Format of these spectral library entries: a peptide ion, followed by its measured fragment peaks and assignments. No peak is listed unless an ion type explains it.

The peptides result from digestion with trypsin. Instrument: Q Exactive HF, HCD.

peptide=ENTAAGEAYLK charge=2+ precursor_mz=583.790
102.055 = 2732 (a1),
129.103 = 5624 (y1-H2O),
130.086 = 3625 (y1-NH3),
136.076 = 2954 (imm Y),
145.097 = 1522 (int TA-CO),
147.113 = 5410 (y1),
155.082 = 516 (int TA-H2O),
173.092 = 1566 (int TA),
187.071 = 490 (int GE),
201.088 = 834 (int EA),
216.098 = 2262 (a2),
226.082 = 5546 (b2-H2O),
227.066 = 1291 (b2-NH3),
235.108 = 499 (int AY),
244.093 = 3093 (b2),
258.109 = 2407 (int AGE),
260.197 = 3261 (y2),
327.130 = 6786 (b3-H2O),
345.141 = 1036 (b3),
398.167 = 3584 (b4-H2O),
423.261 = 1490 (y3),
494.297 = 2707 (y4),
623.341 = 529 (y5),
680.361 = 8207 (y6),
751.399 = 9999 (y7),
822.437 = 4514 (y8),
923.485 = 2998 (y9)
Chance of being right: 0.99

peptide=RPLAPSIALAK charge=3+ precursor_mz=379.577
129.103 = 5717 (y1-H2O),
130.087 = 3977 (y1-NH3),
147.113 = 6889 (y1),
175.119 = 3044 (b3-H2O(2+)),
200.140 = 9999 (y2-H2O),
201.124 = 2575 (y2-NH3),
218.150 = 3784 (y2),
254.162 = 1149 (b2),
272.160 = 1084 (int SIA),
302.680 = 2378 (b6-H2O(2+)),
331.233 = 1598 (y3),
339.251 = 840 (a3),
349.235 = 921 (b3-H2O),
367.245 = 5624 (b3),
369.213 = 889 (int LAPS),
402.272 = 3254 (y4),
410.288 = 4855 (a4),
438.283 = 8232 (b4),
515.356 = 1538 (y5),
602.387 = 2666 (y6),
604.355 = 1247 (b6-H2O),
622.367 = 2085 (b6),
699.441 = 1050 (y7)
Chance of being right: 0.99

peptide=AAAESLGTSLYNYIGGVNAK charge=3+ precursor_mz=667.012
102.056 = 405 (imm E),
115.087 = 1404 (a2),
129.102 = 859 (y1-H2O),
130.086 = 613 (y1-NH3),
136.076 = 9999 (imm Y),
143.082 = 1914 (b2),
147.113 = 923 (y1),
173.092 = 194 (int AE-CO),
200.139 = 425 (y2-H2O),
201.087 = 864 (int AE),
201.124 = 853 (y2-NH3),
214.119 = 1432 (b3),
218.150 = 540 (y2),
228.134 = 428 (int IGG),
250.119 = 665 (int YN-CO),
258.145 = 190 (int SLG),
272.124 = 500 (int AAE),
278.113 = 983 (int YN),
288.118 = 460 (int AES),
315.166 = 897 (y3-NH3),
332.193 = 1163 (y3),
343.162 = 234 (b4),
488.282 = 807 (y5),
525.266 = 213 (b6-H2O),
543.276 = 217 (b6),
545.305 = 7226 (y6),
658.389 = 3047 (y7),
770.368 = 417 (b9-H2O),
821.452 = 1044 (y8),
883.450 = 229 (b10-H2O),
935.496 = 988 (y9),
1098.554 = 472 (y10)
Chance of being right: 0.99

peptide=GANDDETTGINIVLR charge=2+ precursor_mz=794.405
101.071 = 2291 (a2),
102.055 = 451 (imm E),
129.066 = 2766 (b2),
175.119 = 3552 (y1),
185.165 = 2544 (int IV-CO),
186.088 = 3069 (int AN),
202.082 = 679 (int ND-CO),
213.160 = 2279 (int IV),
230.077 = 3630 (int ND),
243.110 = 472 (b3),
288.203 = 3020 (y2),
327.202 = 721 (int NIV),
345.104 = 1507 (int NDD),
358.135 = 2602 (b4),
387.271 = 3755 (y3),
474.147 = 416 (int NDDE),
584.193 = 517 (b6-H2O),
614.399 = 5600 (y5),
727.484 = 920 (y6),
784.504 = 9999 (y7),
885.552 = 7519 (y8),
986.599 = 8974 (y9),
1115.635 = 3625 (y10),
1230.666 = 2095 (y11),
1345.689 = 1498 (y12)
Chance of being right: 0.99

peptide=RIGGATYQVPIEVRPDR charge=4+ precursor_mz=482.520
101.072 = 1290 (imm Q),
102.055 = 435 (imm E),
112.087 = 343 (imm R-NH3),
136.076 = 9999 (imm Y),
175.119 = 2949 (y1),
183.150 = 1411 (int PI-CO),
197.129 = 404 (int VP),
211.144 = 546 (int PI),
292.130 = 637 (int YQ),
321.687 = 663 (y5(2+)),
327.854 = 380 (y8(3+)),
387.198 = 464 (y3),
427.277 = 685 (a5),
455.273 = 1305 (b5),
491.278 = 4885 (y8(2+)),
528.326 = 1204 (a6),
538.310 = 2149 (b6-H2O),
540.813 = 1318 (y9(2+)),
556.320 = 3969 (b6),
596.327 = 751 (y10-NH3(2+)),
604.842 = 651 (y10(2+)),
691.386 = 506 (a7),
719.384 = 1081 (b7),
754.387 = 601 (y6-NH3),
819.450 = 740 (a8),
847.444 = 1821 (b8)
Chance of being right: 0.99